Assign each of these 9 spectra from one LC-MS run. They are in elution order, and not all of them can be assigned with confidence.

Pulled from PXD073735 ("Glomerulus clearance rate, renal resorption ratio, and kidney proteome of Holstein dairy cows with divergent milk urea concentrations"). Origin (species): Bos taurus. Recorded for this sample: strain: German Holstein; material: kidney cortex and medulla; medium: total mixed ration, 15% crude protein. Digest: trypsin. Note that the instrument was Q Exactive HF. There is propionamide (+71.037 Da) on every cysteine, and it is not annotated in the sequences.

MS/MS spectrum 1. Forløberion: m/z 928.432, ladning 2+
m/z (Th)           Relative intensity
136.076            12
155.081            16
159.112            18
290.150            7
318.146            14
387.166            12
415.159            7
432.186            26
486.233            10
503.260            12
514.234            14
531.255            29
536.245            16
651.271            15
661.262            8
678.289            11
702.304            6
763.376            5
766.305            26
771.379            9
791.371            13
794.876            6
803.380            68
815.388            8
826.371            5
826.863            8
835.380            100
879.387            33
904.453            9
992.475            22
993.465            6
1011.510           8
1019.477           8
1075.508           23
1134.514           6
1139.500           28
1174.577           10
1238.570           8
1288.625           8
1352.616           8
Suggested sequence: SVPGYNVM[+15.9949]ILDDNM[+15.9949]QK
Confidence: firm
Taxon: Bos taurus
Assigned peaks:
immonium Y	136.076
int. PG	155.081
a2	159.112
int. PGY	318.146
int. PGYN	432.186
b5-H2O	486.233
int. PGYNV	531.255
y4	536.245
y5	651.271
int. PGYNVM[+15.9949]	678.289
y6-CH4SO	702.304
y6	766.305
y14-CH4SO++	803.380
y7-CH4SO	815.388
y14-H2O++	826.371
y14-NH3++	826.863
y14++	835.380
y7	879.387
y8	992.475
y9-CH4SO	1075.508
y9	1139.500
y10-CH4SO	1174.577
y10	1238.570
y11-CH4SO	1288.625
y11	1352.616

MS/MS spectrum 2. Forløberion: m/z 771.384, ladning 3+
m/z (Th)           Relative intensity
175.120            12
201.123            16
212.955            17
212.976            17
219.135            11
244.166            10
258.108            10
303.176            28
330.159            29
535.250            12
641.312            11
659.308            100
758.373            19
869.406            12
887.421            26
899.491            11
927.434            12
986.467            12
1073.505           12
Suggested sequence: ALKPPCDLAMQSVEVPGSDGAR
Confidence: good
Taxon: Bos taurus
Assigned peaks:
y1	175.120
y3	303.176
y7++	330.159
y7	659.308
y8	758.373
y9-H2O	869.406
y9	887.421
y11	1073.505

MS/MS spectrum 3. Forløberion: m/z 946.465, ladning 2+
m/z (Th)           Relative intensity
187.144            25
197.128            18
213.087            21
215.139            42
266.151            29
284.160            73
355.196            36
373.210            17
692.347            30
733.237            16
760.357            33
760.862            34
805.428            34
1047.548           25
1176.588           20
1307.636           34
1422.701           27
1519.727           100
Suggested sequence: ITSAPDMEEILTESEVK
Confidence: good
Assigned peaks:
a2	187.144
b2-H2O	197.128
int. PD	213.087
b2	215.139
b3-H2O	284.160
b4-H2O	355.196
b4	373.210
y6	692.347
y13++	760.357
y13++ isotope	760.862
y7	805.428
y9	1047.548
y10	1176.588
y11	1307.636
y13	1519.727

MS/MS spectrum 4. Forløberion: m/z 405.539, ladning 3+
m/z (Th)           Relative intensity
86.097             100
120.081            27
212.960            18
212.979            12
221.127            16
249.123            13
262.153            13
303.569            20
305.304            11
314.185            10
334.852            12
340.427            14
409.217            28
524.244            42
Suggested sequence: TFESLLDFSR
Confidence: good
Assigned peaks:
immonium L/I	86.097
immonium F	120.081
a2	221.127
b2	249.123
y2	262.153
y3	409.217
y4	524.244

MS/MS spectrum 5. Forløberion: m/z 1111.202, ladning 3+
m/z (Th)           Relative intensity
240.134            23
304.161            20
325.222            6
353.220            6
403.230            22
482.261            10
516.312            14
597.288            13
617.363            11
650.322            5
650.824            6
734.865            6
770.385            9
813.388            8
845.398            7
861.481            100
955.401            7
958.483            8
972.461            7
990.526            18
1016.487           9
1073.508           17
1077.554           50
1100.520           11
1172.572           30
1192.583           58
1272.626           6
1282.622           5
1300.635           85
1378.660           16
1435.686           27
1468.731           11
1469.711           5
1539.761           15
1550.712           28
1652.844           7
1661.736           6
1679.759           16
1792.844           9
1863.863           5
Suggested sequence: TVCIYGHLDVQPAALEDGWDSEPFTLVER
Confidence: firm
Taxon: Bos taurus
Assigned peaks:
int. PAA	240.134
y2	304.161
int. PAAL	353.220
y3	403.230
int. PAALE	482.261
y4	516.312
int. PAALED	597.288
y5	617.363
b11++	650.824
b13++	734.865
b14++	770.385
b7	845.398
y7	861.481
b8	958.483
y8	990.526
y18++	1016.487
b9	1073.508
y9	1077.554
b10	1172.572
y10	1192.583
b11-H2O	1282.622
b11	1300.635
y11	1378.660
y12	1435.686
b13	1468.731
b14	1539.761
y13	1550.712
b15	1652.844
y14-H2O	1661.736
y14	1679.759
y15	1792.844
y16	1863.863

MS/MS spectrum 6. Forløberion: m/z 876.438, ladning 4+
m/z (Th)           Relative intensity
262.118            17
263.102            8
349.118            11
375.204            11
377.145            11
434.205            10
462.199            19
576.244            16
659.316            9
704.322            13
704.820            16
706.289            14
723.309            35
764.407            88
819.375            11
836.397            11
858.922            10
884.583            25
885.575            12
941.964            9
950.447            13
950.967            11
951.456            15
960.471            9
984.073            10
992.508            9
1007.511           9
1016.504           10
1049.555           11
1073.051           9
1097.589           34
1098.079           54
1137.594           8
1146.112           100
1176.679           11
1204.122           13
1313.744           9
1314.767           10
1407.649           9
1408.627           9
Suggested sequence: M[+15.9949]SNINFLNFDPPIEEFHQHYEPLVTTLIK
Confidence: good
Taxon: Bos taurus
Assigned peaks:
int. NF	262.118
int. FD	263.102
b3	349.118
int. INF	375.204
int. NFD	377.145
a4	434.205
b4	462.199
b5	576.244
b6-CH4SO	659.316
b6-NH3	706.289
b6	723.309
y19+++	764.407
b7-NH3	819.375
b7	836.397
y8	884.583
b8	950.447
b8 isotope	951.456
y16++	992.508
y18++	1097.589
y19-NH3++	1137.594
y19++	1146.112
y10	1176.679
y11	1313.744

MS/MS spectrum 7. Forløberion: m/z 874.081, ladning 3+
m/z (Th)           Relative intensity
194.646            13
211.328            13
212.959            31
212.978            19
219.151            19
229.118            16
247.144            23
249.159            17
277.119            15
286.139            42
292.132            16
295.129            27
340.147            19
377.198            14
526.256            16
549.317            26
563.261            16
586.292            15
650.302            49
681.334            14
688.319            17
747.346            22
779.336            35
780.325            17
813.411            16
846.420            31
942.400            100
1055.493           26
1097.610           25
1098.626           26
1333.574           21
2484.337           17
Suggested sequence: VFEIEEVLEQADYLYESGETEK
Confidence: good
Taxon: Bos taurus
Assigned peaks:
a2	219.151
int. EV	229.118
b2	247.144
int. FE	277.119
y3	377.198
y5	563.261
y6	650.302
b6	747.346
y7	779.336
b7	846.420
y8	942.400
y9	1055.493
y11	1333.574

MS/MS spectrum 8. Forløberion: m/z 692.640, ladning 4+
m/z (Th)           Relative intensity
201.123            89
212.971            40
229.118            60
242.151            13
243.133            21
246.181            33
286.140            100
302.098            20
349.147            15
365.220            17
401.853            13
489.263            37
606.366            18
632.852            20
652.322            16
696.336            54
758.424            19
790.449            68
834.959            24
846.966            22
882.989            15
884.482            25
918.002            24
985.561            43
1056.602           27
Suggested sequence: DLGLPPGIAVAASLIDAHAGGLGVIGADVK
Confidence: good
Taxon: Bos taurus
Assigned peaks:
a2	201.123
b2	229.118
int. GIA	242.151
y2	246.181
b3	286.140
int. GLPP	365.220
y5	489.263
y14++	632.852
y26+++	790.449
y18++	846.966
b19-H2O++	882.989
y20++	918.002
y11	985.561
y12	1056.602

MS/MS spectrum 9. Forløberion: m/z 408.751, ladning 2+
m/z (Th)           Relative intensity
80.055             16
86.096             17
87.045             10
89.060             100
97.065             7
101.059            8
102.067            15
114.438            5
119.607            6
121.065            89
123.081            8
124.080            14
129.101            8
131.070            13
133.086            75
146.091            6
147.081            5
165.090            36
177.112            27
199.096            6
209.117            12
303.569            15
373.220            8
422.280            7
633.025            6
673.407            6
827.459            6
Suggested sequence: KTLTTPR
Confidence: tentative
Assigned peaks:
immonium L/I	86.096
y3	373.220